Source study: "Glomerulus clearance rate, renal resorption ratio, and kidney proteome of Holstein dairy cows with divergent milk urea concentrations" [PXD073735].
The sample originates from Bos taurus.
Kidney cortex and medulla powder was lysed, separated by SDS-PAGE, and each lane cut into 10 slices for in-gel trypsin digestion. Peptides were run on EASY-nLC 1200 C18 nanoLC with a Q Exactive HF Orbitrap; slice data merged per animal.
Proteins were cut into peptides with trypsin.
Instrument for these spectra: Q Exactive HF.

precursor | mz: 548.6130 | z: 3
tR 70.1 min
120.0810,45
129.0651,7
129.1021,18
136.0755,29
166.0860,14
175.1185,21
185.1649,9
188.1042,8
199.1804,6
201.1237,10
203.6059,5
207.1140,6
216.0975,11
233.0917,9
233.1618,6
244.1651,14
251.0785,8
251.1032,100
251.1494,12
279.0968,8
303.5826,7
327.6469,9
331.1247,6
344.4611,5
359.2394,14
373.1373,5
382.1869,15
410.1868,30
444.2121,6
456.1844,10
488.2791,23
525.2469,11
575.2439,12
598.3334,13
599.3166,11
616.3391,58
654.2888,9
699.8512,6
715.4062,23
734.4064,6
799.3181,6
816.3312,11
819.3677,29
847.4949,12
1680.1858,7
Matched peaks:
- y1 +R, 175.1185
- y3 +LA, 359.2394
- y4 +E, 488.2791
- y5 +Q, 616.3391
- y6 +V, 715.4062
- b2 +NT, 216.0975
- b3 +D, 331.1247
- b4 +L, 444.2121
- b7 +DEQ, 816.3312
- y5-H2O, 598.3334
- y5-NH3, 599.3166
- b7-NH3, 799.3181
- a2, 188.1042
- internal-DEQ, 373.1373
Putative peptide: NTDLDEQLVQELAR, 99%
PTMs: none; Error: +0.6 ppm; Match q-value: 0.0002; Organism: Bos taurus